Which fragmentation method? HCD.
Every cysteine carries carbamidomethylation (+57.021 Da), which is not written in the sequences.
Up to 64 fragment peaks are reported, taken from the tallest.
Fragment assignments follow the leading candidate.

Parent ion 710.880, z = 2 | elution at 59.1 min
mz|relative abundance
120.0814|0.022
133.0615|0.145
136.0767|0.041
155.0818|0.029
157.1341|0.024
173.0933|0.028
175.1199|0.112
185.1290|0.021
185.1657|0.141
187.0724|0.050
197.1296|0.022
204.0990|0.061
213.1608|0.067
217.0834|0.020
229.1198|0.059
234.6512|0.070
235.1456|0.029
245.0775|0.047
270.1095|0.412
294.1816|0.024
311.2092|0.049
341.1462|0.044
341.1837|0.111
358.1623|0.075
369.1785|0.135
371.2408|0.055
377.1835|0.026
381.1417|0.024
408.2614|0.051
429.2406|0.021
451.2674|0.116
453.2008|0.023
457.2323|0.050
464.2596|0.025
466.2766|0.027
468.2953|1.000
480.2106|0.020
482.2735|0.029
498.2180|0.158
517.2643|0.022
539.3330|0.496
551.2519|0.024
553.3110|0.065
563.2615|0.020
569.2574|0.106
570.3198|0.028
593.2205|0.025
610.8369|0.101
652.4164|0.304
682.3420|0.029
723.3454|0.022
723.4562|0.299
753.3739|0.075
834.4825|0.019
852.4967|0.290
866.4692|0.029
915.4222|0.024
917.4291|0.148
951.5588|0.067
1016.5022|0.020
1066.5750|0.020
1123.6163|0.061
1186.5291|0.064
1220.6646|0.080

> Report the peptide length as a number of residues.
Length: 14 residues.

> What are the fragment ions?
m/z 175.1199: y1 +R
m/z 371.2408: y3 +PV
m/z 468.2953: y4 +P
m/z 539.3330: y5 +A
m/z 652.4164: y6 +L
m/z 723.4562: y7 +A
m/z 852.4967: y8 +E
m/z 951.5588: y9 +V
m/z 1123.6163: y11 +GD
m/z 1220.6646: y12 +P
m/z 610.8369: y12^2
m/z 569.2574: b6
m/z 451.2674: y4-NH3
m/z 834.4825: y8-H2O
m/z 553.3110: y11-H2O^2
m/z 551.2519: b6-H2O
m/z 173.0933: a2
m/z 155.0818: int. PG
m/z 157.1341: int. AL-CO
m/z 185.1290: int. AL
m/z 197.1296: int. PV
m/z 229.1198: int. VE
m/z 270.1095: int. PGD
m/z 294.1816: int. PPV
m/z 341.1462: int. APGD
m/z 369.1785: int. PGDV
m/z 498.2180: int. PGDVE

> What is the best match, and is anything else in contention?
1) EAPGDVEALAPPVR, probability 99%

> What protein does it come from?
Adhesion G protein-coupled receptor E5 (ADGRE5, P48960), residues 310 to 323.

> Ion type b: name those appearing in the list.
b6.

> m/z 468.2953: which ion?
That peak, m/z 468.2953, is y4: the last 4 residues (PPVR), charge 1+.